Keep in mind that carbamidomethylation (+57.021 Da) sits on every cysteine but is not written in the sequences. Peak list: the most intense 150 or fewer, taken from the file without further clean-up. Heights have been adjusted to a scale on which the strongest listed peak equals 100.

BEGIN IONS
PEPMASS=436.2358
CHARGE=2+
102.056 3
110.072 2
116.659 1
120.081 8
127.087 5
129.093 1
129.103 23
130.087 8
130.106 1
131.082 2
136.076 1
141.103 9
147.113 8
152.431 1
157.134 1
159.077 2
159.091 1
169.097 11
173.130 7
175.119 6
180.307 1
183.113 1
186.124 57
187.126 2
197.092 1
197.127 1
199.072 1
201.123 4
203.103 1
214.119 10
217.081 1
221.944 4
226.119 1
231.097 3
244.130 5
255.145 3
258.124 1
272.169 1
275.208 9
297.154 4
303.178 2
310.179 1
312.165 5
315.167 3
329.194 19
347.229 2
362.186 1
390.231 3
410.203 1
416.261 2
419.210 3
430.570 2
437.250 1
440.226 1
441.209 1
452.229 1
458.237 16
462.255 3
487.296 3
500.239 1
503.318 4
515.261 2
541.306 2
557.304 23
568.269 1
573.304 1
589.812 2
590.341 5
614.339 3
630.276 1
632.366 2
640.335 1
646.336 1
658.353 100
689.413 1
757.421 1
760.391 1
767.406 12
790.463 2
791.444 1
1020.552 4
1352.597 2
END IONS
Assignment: NVTVEGPR
Posterior probability: 99%
Also possible: none
Modified residues: none; Chemical formula: C36H62N12O13; Error: +1.3 ppm; Protein match: Large ribosomal subunit protein uL6 alpha-beta domain-containing protein (BJF96_g2285, A0A2J8ETP8); Residues: 24-31; Taxon: Verticillium dahliae; Measured neutral mass: 870.457 Da
What each peak is: imm E at 102.056, internal-VT-CO at 173.130, y1 at 175.119, internal-VT-H2O at 183.113, a2 at 186.124, a2 isotope at 187.126, b2-NH3 at 197.092, internal-VT at 201.123, b2 at 214.119, y2-NH3 at 255.145, y2 at 272.169, b3-H2O at 297.154, y3-NH3 at 312.165, b3 at 315.167, y3 at 329.194, y4-H2O at 440.226, y4-NH3 at 441.209, y4 at 458.237, y5 at 557.304, y6-H2O at 640.335, y6 at 658.353, y7 at 757.421

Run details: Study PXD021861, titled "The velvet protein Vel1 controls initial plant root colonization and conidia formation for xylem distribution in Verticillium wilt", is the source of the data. The sample is from Verticillium dahliae JR2. Recorded for this sample: strain: JR2; material: mycelium; medium: potato dextrose medium; time: 72 h growth; extract: GFP-Trap affinity pull-down. Enzyme: trypsin. The measurements were made on Q Exactive HF. Processing: isotope clusters collapsed and converted to charge 1; other peaks left as measured.